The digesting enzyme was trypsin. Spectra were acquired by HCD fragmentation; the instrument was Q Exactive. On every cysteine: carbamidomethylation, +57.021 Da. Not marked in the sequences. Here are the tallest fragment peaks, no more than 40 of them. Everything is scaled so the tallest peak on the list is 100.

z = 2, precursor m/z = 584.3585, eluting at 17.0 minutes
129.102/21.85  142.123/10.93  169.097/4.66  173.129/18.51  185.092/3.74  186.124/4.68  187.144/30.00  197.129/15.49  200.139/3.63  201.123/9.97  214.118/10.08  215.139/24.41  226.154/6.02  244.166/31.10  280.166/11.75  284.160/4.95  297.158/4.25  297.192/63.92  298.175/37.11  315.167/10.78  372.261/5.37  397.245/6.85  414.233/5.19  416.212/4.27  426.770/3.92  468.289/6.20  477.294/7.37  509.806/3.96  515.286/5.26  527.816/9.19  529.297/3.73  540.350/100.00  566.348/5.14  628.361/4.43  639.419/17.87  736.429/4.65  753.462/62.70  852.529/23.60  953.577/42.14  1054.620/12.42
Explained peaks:
m/z 244.17: y2 +PK
m/z 372.26: y3 +K
m/z 540.35: y5 +PA
m/z 639.42: y6 +V
m/z 753.46: y7 +N
m/z 852.53: y8 +V
m/z 426.77: y8++
m/z 953.58: y9 +T
m/z 477.29: y9++
m/z 1054.62: y10 +T
m/z 527.82: y10++
m/z 215.14: b2 +IT
m/z 529.30: b5 +TVN
m/z 628.36: b6 +V
m/z 129.10: y1-H2O
m/z 226.15: y2-H2O
m/z 736.43: y7-NH3
m/z 468.29: y9-H2O++
m/z 197.13: b2-H2O
m/z 298.18: b3-H2O
m/z 397.25: b4-H2O
m/z 187.14: a2
m/z 169.10: int(PA)
m/z 173.13: int(TV-CO)
m/z 186.12: int(VN-CO)
m/z 200.14: int(AK)
m/z 201.12: int(TV)
m/z 214.12: int(VN)
m/z 297.16: int(TVN-H2O)
m/z 297.19: int(PAK)
m/z 315.17: int(TVN)
m/z 414.23: int(TVNV)
m/z 416.21: int(TTVN)
Sequence: ITTVNVPAKPK - 0.99
Formula: C53H94N14O15; Calculated mass: 1166.7023 Da; Error: +0.1 ppm; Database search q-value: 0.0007; Precursor neutral mass: 1166.702 Da; Order taken from the database: P7-A8, P10-K11